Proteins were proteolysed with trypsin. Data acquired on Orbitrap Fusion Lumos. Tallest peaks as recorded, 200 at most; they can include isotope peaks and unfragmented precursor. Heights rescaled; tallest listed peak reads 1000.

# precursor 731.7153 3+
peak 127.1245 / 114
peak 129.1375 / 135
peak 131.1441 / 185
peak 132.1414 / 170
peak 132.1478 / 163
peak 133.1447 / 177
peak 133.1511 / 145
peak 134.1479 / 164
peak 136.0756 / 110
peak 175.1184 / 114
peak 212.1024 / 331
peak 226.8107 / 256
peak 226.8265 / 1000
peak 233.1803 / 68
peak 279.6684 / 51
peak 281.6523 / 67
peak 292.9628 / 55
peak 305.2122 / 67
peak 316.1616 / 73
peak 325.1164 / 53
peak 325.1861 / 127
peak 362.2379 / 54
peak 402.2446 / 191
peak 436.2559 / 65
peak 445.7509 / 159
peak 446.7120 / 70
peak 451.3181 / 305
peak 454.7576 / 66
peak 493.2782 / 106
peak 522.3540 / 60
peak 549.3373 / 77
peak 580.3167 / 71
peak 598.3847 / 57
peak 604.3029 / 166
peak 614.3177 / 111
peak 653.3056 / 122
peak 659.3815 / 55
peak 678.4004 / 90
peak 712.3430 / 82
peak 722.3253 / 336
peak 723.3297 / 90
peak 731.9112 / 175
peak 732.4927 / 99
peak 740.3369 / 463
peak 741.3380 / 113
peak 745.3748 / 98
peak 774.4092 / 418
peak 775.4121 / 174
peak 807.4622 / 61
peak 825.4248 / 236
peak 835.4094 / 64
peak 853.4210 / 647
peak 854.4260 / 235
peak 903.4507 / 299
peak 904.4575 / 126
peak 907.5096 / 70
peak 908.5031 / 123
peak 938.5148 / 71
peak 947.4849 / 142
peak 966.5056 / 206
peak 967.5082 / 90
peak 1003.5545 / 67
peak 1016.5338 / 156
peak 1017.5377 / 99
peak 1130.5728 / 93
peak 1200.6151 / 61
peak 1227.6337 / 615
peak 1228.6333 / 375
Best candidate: [+304.2071]-GMC[+57.0215]SLIPNLEGISDNIR, firm
Modifications: a TMTpro tag on the N-terminus and carbamidomethylation on C3
Share of listed intensity explained: 67%
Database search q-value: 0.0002
Order taken from the database: G11-I12, S13-D14, N15-I16
Annotated peaks: 853.4210 = b5 | 1227.6337 = y11 | 740.3369 = b4 | 774.4092 = y7 | 1228.6333 = y11 isotope | 722.3253 = b4-H2O | 212.1024 = internal PN | 903.4507 = y8 | 825.4248 = a5 | 854.4260 = b5 isotope | 966.5056 = b6 | 402.2446 = y3 | 131.1441 = reporter | 133.1447 = reporter | 775.4121 = y7 isotope | 132.1414 = reporter | 604.3029 = y5 | 134.1479 = reporter | 132.1478 = reporter | 1016.5338 = y9 | 133.1511 = reporter | 129.1375 = reporter | 325.1861 = internal IPN | 904.4575 = y8 isotope | 653.3056 = b3 | 175.1184 = y1 | 127.1245 = reporter | 741.3380 = b4 isotope | 614.3177 = y11 2+ | 493.2782 = b2 | 1017.5377 = y9 isotope | 1130.5728 = y10 | 967.5082 = b6 isotope | 723.3297 = b4-H2O isotope | 712.3430 = a4 | 938.5148 = a6 | 305.2122 = intact tag | 835.4094 = b5-H2O | 362.2379 = b1